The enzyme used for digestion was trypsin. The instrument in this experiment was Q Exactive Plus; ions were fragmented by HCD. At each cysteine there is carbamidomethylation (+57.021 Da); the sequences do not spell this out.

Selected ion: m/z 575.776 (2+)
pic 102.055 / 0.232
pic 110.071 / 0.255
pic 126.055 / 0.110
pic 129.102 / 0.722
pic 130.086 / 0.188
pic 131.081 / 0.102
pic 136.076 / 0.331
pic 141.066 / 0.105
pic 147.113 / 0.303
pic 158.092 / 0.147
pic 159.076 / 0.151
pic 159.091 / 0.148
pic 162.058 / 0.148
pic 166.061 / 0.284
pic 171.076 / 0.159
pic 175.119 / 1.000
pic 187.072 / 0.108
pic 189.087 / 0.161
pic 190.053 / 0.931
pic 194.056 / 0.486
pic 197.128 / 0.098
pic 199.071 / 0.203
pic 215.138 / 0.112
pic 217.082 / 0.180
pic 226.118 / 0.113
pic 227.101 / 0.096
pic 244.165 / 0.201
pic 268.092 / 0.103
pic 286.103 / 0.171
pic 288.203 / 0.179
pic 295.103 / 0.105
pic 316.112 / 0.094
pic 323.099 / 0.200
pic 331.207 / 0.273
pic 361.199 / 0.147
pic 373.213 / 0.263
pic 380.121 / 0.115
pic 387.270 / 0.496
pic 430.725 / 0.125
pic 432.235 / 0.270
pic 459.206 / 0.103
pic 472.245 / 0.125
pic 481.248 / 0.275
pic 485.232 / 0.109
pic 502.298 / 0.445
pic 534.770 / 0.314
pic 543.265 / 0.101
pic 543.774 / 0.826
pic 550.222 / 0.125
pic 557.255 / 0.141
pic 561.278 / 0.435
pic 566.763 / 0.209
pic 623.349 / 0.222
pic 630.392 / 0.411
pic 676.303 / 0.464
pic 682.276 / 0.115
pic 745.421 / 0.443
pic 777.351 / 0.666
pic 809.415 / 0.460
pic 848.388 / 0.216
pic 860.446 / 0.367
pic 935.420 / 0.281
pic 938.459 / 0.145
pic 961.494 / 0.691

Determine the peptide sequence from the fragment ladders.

Precursor m/z 575.776 at 2+ works out to 1149.537 Da neutral mass.

Stepping through the y ions from the C-terminus, beginning from water plus a proton (19.018):
y1 175.119: +156.101 = R
y2 288.203: +113.084 = L/I
y3 387.270: +99.067 = V
y4 502.298: +115.028 = D
y5 630.392: +128.094 = K
y6 745.421: +115.029 = D
y7 860.446: +115.025 = D
y8 961.494: +101.048 = T
End of the y ladder to MH+: 189.05 = M(+15.99) with the terminal +42.01

We match the spectrum to [+42.0106]-M[+15.9949]TDDKDVLR, calculated mass 1149.534 Da. Telling L from I takes more than these masses.

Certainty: very strong
Fragment assignments: 175.119 is y1, 288.203 is y2, 387.270 is y3, 502.298 is y4, 630.392 is y5, 745.421 is y6, 373.213 is y6^2, 860.446 is y7, 430.725 is y7^2, 961.494 is y8, 481.248 is y8^2, 190.053 is b1, 158.092 is y1-NH3, 472.245 is y8-H2O^2, 227.101 is b2-CH4SO, 162.058 is a1, 543.774 is parent-CH4SO^2, 566.763 is parent-H2O^2
Further peaks fit a co-eluting peptide: ESSATDEAWR (2+, m/z 576.25): 217.082 is b2, 361.199 is y2, 432.235 is y3, 561.278 is y4, 676.303 is y5, 777.351 is y6, 848.388 is y7, 935.420 is y8